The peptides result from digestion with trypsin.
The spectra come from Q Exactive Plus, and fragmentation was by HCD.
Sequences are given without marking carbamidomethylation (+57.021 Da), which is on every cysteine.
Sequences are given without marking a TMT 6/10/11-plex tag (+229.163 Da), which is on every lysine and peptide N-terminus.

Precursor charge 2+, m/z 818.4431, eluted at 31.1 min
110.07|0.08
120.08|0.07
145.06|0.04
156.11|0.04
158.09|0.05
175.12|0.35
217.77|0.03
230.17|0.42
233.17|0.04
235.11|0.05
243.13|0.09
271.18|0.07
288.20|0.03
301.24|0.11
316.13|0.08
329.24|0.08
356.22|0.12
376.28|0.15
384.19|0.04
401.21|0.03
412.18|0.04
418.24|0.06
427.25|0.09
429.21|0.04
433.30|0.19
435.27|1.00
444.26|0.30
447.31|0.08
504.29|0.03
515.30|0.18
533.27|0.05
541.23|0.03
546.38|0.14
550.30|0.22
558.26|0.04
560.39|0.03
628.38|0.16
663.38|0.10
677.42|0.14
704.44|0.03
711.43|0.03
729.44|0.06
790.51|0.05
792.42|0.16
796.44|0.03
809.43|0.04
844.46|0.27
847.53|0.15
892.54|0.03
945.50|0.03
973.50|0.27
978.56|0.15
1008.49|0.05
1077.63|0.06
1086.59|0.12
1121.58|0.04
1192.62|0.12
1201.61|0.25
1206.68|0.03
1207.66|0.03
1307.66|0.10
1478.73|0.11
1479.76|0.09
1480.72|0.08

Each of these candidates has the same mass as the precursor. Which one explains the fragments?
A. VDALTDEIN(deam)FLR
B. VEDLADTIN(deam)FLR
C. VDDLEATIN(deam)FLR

The answer is A. Matched b and y ion counts: 19 for A, 10 for B and 13 for C.

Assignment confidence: good
Alternatives: VDALTDELN(deam)FLR (speculative)
Fragment ions under the best match:
120.08  immonium F
158.09  y1-NH3
175.12  y1
230.17  tag ion
243.13  EI internal
271.18  y2-NH3
288.20  y2
301.24  a1
329.24  b1
418.24  y3-NH3
435.27  y3
444.26  b2
515.30  b3
533.27  y4-NH3
550.30  y4
628.38  b4
663.38  y5
711.43  b5-H2O
729.44  b5
792.42  y6
809.43  prec-H2O++
844.46  b6
973.50  b7
1008.49  y8
1086.59  b8
1121.58  y9
1192.62  y10
1201.61  b9
1307.66  y11